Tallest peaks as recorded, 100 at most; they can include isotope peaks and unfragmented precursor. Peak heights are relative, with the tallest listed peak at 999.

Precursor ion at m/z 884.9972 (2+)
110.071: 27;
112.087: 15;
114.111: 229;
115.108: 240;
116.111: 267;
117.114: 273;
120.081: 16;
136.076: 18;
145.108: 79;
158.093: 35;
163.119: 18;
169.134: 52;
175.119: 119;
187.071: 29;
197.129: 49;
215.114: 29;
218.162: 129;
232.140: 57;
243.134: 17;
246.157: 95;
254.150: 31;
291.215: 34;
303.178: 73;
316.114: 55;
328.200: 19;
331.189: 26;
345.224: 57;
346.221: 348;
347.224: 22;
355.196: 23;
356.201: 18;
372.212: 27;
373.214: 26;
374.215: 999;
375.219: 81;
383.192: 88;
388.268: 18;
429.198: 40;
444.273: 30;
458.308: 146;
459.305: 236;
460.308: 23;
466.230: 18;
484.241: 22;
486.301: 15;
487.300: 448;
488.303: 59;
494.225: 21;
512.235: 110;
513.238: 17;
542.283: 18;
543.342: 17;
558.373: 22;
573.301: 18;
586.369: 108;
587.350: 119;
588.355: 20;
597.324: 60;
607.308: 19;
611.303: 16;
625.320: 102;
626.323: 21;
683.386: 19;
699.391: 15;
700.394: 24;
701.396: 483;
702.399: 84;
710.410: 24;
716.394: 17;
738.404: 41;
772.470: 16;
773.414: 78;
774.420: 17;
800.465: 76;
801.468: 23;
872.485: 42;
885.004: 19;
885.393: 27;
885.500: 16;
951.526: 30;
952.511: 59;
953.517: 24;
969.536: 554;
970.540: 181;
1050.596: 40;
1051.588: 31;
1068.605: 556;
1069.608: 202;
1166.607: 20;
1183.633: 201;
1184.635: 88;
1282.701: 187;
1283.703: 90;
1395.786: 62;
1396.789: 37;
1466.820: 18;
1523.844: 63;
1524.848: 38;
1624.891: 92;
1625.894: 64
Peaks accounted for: 175.119 -> y1, 232.140 -> y2, 345.224 -> y3, 458.308 -> y4, 587.350 -> y5, 716.394 -> y6, 773.414 -> y7, 872.485 -> y8, 969.536 -> y9, 1068.605 -> y10, 1183.633 -> y11, 1282.701 -> y12, 1395.786 -> y13, 1466.820 -> y14, 1523.844 -> y15, 246.157 -> b1, 303.178 -> b2, 374.215 -> b3, 487.300 -> b4, 586.369 -> b5, 701.396 -> b6, 800.465 -> b7, 158.093 -> y1-NH3, 215.114 -> y2-NH3, 328.200 -> y3-NH3, 951.526 -> y9-H2O, 952.511 -> y9-NH3, 1050.596 -> y10-H2O, 1166.607 -> y11-NH3, 683.386 -> b6-H2O, 218.162 -> a1, 346.221 -> a3, 459.305 -> a4, 558.373 -> a5, 772.470 -> a7, 885.004 -> prec^2, 169.134 -> int VP-CO, 187.071 -> int GE, 197.129 -> int VP, 243.134 -> int EL, 254.150 -> int PVG, 316.114 -> int GEE, 383.192 -> int PVGE, 429.198 -> int GEEL, 512.235 -> int PVGEE, 625.320 -> int PVGEEL, 112.087 -> imm(R-NH3), 145.108 -> whole tag, 114.111 -> reporter ion, 115.108 -> reporter ion, 116.111 -> reporter ion, 117.114 -> reporter ion, 347.224 -> a3 13C, 375.219 -> b3 13C, 460.308 -> a4 13C, 488.303 -> b4 13C, 513.238 -> int PVGEE 13C, 588.355 -> y5 13C, 626.323 -> int PVGEEL 13C, 702.399 -> b6 13C, 774.420 -> y7 13C, 801.468 -> b7 13C, 885.500 -> prec^2 13C, 953.517 -> y9-NH3 13C, 970.540 -> y9 13C, 1069.608 -> y10 13C, 1184.635 -> y11 13C, 1283.703 -> y12 13C, 1396.789 -> y13 13C, 1524.848 -> y15 13C
Interpretation: (+144.10)-TGAIVDVPVGEELLGR 99%
Elemental formula: C75[13C]3H133N20[15N]O25
Matched intensity: 91%
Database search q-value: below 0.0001
Protein: ATP synthase F(1) complex subunit alpha, mitochondrial (Atp5f1a, Q03265)
Residues: 134-149
Protein's organism: Mus musculus
Stretches of unproven order: none

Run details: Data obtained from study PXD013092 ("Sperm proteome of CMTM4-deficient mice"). The biological source of the sample is Mus musculus. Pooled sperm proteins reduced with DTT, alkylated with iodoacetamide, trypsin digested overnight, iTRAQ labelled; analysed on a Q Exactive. Recorded for this sample: material: sperm; itraq mix: Cmtm4 knockout and wild type. Protease: trypsin. The spectra were recorded on Q Exactive.